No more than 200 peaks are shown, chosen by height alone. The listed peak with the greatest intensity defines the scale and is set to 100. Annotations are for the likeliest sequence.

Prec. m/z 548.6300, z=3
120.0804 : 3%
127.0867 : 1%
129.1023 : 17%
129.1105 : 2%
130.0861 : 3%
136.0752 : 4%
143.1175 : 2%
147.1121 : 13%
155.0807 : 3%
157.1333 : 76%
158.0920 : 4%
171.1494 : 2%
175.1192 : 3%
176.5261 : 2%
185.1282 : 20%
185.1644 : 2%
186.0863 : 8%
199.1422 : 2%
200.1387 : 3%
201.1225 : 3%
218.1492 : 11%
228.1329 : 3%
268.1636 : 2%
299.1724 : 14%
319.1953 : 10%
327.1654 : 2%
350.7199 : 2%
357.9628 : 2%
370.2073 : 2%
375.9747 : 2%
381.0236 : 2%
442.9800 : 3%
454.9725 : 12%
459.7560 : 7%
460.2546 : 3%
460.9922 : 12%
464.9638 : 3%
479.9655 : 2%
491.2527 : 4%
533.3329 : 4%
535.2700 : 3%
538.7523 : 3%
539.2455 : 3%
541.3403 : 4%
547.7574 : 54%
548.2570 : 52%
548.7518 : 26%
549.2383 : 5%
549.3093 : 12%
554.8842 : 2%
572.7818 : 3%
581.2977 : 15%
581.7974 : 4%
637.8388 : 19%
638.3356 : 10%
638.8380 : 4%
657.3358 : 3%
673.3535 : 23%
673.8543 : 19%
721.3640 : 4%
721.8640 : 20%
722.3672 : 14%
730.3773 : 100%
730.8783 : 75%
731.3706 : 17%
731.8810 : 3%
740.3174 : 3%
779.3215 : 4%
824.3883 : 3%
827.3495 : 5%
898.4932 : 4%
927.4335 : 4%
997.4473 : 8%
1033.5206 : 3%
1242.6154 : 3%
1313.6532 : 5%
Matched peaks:
y1 +K	147.1121
y2 +A	218.1492
y3 +T	319.1953
y5 +TL	533.3329
y8²⁺ +NRD	459.7560
y9 +D	1033.5206
y10²⁺ +Q	581.2977
y11²⁺ +L	637.8388
y12²⁺ +A	673.3535
y13²⁺ +N	730.3773
b2 +AI	185.1282
b3 +N	299.1724
b4 +A	370.2073
y1-H2O	129.1023
y1-NH3	130.0861
y2-H2O	200.1387
y2-NH3	201.1225
y10-NH3²⁺	572.7818
y13-H2O²⁺	721.3640
y13-NH3²⁺	721.8640
a2	157.1333
int. NA-CO	158.0920
int. NA	186.0863
int. IN	228.1329
y8²⁺ iso1	460.2546
y10²⁺ iso1	581.7974
y11²⁺ iso1	638.3356
y11²⁺ iso2	638.8380
y12²⁺ iso1	673.8543
y13-NH3²⁺ iso1	722.3672
y13²⁺ iso1	730.8783
Peptide call: AINALQDNRDTLTAK
Probability correct: 0.99
PTMs: none | Molecular formula: C68H118N22O25 | Theoretical neutral mass: 1642.8638 Da | Share of listed intensity explained: 63% | Cleavages seen: 10 of 14 | Precursor neutral mass: 1642.868 Da | Stretches of unproven order: A1-I2, N8-D10, T11-L12

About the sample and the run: Taxon: Homo sapiens. Fragmentation by HCD.